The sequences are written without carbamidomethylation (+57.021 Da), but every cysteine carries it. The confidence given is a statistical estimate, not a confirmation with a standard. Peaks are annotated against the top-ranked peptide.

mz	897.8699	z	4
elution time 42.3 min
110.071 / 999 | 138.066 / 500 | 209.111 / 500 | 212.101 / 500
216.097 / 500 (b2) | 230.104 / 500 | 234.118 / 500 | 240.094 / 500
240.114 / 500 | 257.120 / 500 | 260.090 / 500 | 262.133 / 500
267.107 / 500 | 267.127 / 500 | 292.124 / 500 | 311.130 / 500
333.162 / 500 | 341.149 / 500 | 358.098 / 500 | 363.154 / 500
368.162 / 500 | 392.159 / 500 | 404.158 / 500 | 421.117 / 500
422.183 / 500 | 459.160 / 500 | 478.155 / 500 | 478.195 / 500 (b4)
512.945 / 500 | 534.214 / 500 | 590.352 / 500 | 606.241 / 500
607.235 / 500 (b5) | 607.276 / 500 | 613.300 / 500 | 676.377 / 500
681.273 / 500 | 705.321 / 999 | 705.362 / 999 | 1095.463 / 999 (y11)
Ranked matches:
1. TNFDEYESEETQTQMDSGGNETSESSDGSLADK 0.60

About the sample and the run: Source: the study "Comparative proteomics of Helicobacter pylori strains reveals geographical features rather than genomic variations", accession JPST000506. Experimental condition: organism: Helicobacter pylori. Proteolysis was carried out with trypsin.